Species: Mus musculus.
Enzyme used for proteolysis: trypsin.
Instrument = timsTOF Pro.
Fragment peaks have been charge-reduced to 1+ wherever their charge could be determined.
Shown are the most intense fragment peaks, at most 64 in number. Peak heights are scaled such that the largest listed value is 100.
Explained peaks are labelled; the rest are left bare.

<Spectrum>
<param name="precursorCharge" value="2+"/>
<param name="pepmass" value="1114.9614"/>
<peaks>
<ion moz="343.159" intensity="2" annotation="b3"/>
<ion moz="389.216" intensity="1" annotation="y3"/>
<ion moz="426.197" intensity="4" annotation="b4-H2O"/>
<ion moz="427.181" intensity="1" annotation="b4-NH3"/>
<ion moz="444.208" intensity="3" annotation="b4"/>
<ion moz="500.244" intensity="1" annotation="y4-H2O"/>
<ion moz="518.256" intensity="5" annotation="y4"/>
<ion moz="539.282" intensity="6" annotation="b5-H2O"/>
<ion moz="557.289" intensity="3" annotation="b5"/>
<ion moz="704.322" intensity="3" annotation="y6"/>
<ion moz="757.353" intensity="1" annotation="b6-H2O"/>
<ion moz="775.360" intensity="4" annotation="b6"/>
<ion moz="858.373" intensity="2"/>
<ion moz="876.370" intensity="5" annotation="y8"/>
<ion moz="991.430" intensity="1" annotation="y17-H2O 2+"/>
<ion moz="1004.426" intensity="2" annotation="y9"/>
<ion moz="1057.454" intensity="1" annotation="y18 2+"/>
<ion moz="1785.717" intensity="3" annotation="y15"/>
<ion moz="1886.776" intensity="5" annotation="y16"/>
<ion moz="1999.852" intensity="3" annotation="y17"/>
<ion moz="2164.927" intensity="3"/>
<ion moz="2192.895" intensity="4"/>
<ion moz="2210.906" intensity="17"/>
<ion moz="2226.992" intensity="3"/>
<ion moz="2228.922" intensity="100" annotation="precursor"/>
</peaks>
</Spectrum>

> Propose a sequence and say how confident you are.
{"DNLTLW(+31.99)TSDM(+15.99)QGDGEEQNK": "probable"}

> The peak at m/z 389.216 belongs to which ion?
At m/z 389.216: y3, corresponding to the last 3 residues (QNK), charge 1+.

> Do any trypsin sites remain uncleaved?
No missed cleavages.